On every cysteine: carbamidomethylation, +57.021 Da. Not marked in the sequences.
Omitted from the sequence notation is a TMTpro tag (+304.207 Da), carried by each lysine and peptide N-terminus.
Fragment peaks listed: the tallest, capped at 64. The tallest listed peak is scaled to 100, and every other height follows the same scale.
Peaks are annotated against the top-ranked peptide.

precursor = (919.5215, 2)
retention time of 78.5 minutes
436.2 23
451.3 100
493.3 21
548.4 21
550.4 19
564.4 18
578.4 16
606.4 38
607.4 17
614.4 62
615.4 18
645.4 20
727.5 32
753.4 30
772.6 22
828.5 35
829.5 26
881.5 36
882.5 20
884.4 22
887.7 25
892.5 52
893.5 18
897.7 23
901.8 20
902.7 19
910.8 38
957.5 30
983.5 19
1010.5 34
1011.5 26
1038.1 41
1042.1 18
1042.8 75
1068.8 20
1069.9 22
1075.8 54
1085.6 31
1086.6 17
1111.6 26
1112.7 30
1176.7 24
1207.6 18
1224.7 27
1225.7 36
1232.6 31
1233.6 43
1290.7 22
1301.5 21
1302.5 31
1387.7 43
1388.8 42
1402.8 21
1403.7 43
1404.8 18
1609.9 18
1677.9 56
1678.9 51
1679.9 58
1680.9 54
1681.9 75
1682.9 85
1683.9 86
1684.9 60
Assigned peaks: 451.3 [y1], 614.4 [y2], 1387.7 [b9], 1388.8 [b9 isotope], 910.8 [precursor-H2O²⁺], 606.4 [b3], 881.5 [b5], 828.5 [y4], 1010.5 [b6], 727.5 [y3], 1232.6 [y7], 1085.6 [y6], 957.5 [y5], 753.4 [b4], 1224.7 [b8], 1111.6 [b7], 1011.5 [b6 isotope], 436.2 [b1], 1402.8 [y9], 493.3 [b2], 882.5 [b5 isotope], 1207.6 [b8-NH3], 615.4 [y2 isotope], 1086.6 [y6 isotope], 607.4 [b3 isotope], 578.4 [a3]
Proposed peptide: MGIFQETLYK (near certain, 99%)
Formula: C73[13C]14H138N14[15N]4O22S | Theoretical neutral mass: 1837.0305 Da | Precursor error: -1.1 ppm | Source protein: Nucleotide sugar transporter SLC35B4 (SLC35B4, Q969S0) | Residues: 177-186 | Precursor neutral mass: 1837.028 Da | Residues whose order the peaks leave open: none

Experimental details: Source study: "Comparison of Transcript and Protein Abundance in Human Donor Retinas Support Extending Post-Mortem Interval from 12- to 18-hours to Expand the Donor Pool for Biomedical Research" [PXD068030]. Sample origin: Homo sapiens. Sample conditions: material: retina (macular punch inferior to fovea); mixed in multiplex: post-mortem interval 12 h and 18 h, 7 donors; fraction: high pH fraction 33% acetonitrile. The digestion used trypsin. Recorded with CID fragmentation (instrument: Orbitrap Eclipse). MS2 resolution: low (0.5 m/z tolerance).